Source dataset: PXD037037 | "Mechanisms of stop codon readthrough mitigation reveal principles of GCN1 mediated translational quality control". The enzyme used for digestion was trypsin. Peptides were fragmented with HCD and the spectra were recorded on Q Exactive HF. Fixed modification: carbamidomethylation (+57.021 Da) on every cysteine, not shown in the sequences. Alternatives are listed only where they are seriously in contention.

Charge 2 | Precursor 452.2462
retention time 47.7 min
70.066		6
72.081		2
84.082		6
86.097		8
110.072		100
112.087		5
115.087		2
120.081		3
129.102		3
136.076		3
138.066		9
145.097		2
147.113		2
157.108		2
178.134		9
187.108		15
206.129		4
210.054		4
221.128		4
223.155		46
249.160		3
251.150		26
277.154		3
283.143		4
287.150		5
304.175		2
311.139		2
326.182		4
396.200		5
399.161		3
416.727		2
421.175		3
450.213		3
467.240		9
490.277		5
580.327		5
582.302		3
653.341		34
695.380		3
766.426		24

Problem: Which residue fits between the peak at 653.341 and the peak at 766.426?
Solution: That is a gap of 113.085, so it matches leucine or isoleucine (L/I) (residue mass 113.084).

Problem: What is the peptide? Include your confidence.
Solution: HLYFRPA - 0.95

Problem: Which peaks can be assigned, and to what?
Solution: 70.066 is P immonium; 86.097 is L/I immonium; 110.072 is H immonium; 112.087 is R-NH3 immonium; 120.081 is F immonium; 136.076 is Y immonium; 187.108 is y2; 223.155 is a2; 249.160 is int LY-CO; 251.150 is b2; 277.154 is int LY; 283.143 is int YF-CO; 304.175 is int FR; 311.139 is int YF; 326.182 is y3-NH3; 396.200 is b3-H2O; 467.240 is int YFR; 490.277 is y4; 580.327 is int LYFR; 653.341 is y5; 766.426 is y6